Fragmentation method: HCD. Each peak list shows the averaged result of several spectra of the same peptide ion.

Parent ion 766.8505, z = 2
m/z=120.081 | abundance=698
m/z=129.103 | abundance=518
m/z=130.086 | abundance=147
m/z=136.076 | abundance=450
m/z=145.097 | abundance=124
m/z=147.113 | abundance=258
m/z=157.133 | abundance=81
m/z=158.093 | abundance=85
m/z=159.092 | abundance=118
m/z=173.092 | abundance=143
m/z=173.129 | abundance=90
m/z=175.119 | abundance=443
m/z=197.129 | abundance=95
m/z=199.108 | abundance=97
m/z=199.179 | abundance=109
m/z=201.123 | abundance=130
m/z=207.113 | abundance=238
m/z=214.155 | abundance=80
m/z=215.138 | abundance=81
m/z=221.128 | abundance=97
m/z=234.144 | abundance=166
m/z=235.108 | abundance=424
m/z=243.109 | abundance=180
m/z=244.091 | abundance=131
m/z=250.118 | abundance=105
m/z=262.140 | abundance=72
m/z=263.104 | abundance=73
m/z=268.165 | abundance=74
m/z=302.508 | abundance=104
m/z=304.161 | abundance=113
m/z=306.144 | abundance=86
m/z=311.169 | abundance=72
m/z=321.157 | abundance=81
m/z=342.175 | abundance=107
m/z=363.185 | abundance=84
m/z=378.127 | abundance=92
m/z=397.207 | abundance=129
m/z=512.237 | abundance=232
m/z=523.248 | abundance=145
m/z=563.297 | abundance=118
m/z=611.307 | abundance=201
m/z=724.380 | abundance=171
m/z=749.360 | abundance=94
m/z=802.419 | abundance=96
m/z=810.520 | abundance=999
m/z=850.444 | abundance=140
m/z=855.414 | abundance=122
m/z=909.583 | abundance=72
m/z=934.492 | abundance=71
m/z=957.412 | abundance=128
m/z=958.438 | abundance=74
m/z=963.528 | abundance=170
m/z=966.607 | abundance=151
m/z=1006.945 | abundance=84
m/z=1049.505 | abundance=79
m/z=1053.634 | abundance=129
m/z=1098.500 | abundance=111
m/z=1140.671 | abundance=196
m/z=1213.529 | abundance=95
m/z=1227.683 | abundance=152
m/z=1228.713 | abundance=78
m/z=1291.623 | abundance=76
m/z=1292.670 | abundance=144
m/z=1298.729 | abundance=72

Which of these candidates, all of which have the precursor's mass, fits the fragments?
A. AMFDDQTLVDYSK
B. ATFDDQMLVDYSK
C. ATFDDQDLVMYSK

Answer: B
Ion matches (b and y): 6 for A, 10 for B and 7 for C.

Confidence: firm
What each peak is: 120.081 is immonium F; 129.103 is y1-18; 130.086 is y1-17; 136.076 is immonium Y; 145.097 is a2; 147.113 is y1; 173.092 is b2; 234.144 is y2; 378.127 is FDD internal; 397.207 is y3; 512.237 is y4; 611.307 is y5; 724.380 is y6; 855.414 is y7; 1098.500 is y9; 1213.529 is y10